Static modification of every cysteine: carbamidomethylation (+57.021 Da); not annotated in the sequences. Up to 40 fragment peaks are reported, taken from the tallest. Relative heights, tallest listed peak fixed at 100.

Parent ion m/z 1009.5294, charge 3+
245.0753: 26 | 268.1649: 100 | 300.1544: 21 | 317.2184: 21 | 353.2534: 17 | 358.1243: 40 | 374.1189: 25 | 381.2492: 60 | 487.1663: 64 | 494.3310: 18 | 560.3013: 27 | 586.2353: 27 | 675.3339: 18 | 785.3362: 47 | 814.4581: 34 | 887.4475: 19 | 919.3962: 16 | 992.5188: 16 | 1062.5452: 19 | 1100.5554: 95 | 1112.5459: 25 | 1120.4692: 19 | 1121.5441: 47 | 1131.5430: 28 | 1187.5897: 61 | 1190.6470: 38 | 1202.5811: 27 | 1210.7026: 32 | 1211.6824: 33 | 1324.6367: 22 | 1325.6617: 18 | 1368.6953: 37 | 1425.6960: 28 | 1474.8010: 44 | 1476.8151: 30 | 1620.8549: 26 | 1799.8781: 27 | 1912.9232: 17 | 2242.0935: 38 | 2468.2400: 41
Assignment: YKPAVLLGGSQLSSSITHSPNLTDNEIGK, probability 0.90
Modifications: none
Monoisotopic mass: 3025.5720 Da
Backbone bonds with an ion: 10 of 28
Stretches of unproven order: Y1-V5, G8-L12, S13-I16, P20-T23, N25-E26, I27-K29
Annotation:
internal PAV	268.1649
internal EIG	300.1544
y3	317.2184
internal PAVL	381.2492
internal PAVLL	494.3310
y5	560.3013
y6	675.3339
y10	1100.5554
y22-H2O 2+	1112.5459
y22 2+	1121.5441
y11	1187.5897
y12	1324.6367
y13	1425.6960
y17	1799.8781
y22	2242.0935
y24	2468.2400

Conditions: The material is from Schistosoma mansoni. The sample: material: male head; time: adult, 45 days after mouse infection; sex: male. Proteolysis was carried out with trypsin.